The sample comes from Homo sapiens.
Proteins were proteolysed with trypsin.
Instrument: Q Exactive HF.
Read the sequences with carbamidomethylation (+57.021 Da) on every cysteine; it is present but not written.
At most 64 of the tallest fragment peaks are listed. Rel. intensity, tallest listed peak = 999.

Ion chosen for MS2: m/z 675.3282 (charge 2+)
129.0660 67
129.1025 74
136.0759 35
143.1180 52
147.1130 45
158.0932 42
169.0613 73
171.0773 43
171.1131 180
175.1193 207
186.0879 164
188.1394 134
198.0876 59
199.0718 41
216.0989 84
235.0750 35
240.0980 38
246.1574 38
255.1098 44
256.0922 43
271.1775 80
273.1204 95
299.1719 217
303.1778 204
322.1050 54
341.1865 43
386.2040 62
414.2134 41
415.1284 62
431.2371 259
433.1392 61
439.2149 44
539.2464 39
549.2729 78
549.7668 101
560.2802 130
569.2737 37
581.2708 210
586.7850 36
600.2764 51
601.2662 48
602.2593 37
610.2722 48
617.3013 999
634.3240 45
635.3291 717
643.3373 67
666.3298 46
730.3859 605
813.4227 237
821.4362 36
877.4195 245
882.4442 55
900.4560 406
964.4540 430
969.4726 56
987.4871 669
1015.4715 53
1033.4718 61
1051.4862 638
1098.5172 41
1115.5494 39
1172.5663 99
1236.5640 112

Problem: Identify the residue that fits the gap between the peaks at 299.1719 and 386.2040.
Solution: Gap 87.0321: serine (S), residue mass 87.0320.

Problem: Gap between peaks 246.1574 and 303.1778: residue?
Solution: Gap: 57.0204 | Match: glycine (G) | Residue mass: 57.0215

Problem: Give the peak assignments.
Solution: 617.3013 [y6] | 987.4871 [y10-CH4SO] | 1051.4862 [y10] | 730.3859 [y7] | 964.4540 [y9] | 900.4560 [y9-CH4SO] | 431.2371 [y4] | 877.4195 [y8] | 813.4227 [y8-CH4SO] | 299.1719 [b3] | 581.2708 [y11-H2O++] | 175.1193 [y1] | 303.1778 [y3] | 171.1131 [b2] | 186.0879 [internal-GQ] | 560.2802 [y5] | 1236.5640 [y12] | 1172.5663 [y12-CH4SO] | 273.1204 [internal-GQS] | 216.0989 [internal-QS] | 271.1775 [a3] | 129.0660 [internal-GA] | 386.2040 [b4] | 1033.4718 [y10-H2O] | 198.0876 [internal-QS-H2O] | 322.1050 [internal-SSM(ox)] | 143.1180 [a2] | 600.2764 [y6-NH3] | 610.2722 [y12-NH3++] | 666.3298 [precursor-H2O++] | 439.2149 [y8++] | 255.1098 [internal-GQS-H2O] | 158.0932 [y1-NH3] | 414.2134 [y4-NH3] | 1115.5494 [y11-CH4SO] | 246.1574 [y2] | 602.2593 [b6-H2O] | 235.0750 [internal-SM(ox)]

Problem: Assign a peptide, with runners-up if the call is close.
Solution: LGQSSM(ox)LGEQGAR, 0.99

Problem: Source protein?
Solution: Laminin subunit beta-3 (LAMB3, Q13751), residues 1092 to 1104.

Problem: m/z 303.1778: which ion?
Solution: At m/z 303.1778: y3, corresponding to the last 3 residues (GAR), charge 1+.